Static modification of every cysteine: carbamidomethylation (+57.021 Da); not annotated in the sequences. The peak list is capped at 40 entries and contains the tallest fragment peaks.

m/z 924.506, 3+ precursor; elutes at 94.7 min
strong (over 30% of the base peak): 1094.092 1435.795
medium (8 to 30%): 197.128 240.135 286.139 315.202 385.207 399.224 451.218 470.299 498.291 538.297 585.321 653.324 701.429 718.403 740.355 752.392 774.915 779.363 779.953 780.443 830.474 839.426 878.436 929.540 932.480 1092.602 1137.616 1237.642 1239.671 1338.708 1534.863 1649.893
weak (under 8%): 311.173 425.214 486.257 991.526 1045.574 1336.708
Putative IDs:
1. LGLDVSPAAANIDVPVFYVEGLEVKR [strong]
Mods: none; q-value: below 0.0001; Species: Ectocarpus siliculosus; Stretches of unproven order: L1-D4, A8-I12, P15-V16, G21-R26
Assignments: 701.429 y6 | 830.474 y7 | 929.540 y8 | 1092.602 y9 | 1239.671 y10 | 1435.795 y12 | 718.403 y12(2+) | 1534.863 y13 | 1649.893 y14 | 1045.574 y19(2+) | 1094.092 y20(2+) | 1137.616 y21(2+) | 399.224 b4 | 498.291 b5 | 585.321 b6 | 1237.642 b13 | 1336.708 b14 | 538.297 y9-NH3(2+) | 991.526 b11-H2O | 470.299 a5 | 197.128 internal-VP | 240.135 internal-PAA | 286.139 internal-GLD | 311.173 internal-PAAA | 385.207 internal-GLDV | 425.214 internal-PAAAN

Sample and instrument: Species of origin: Ectocarpus siliculosus. The sample: strain: Ec32; material: histones from isolated nuclei; extract: acid-extracted histones, SDS-PAGE gel band, protease digest. Cleaved with trypsin. Fragmentation was carried out by HCD, with Q Exactive HF-X as the instrument.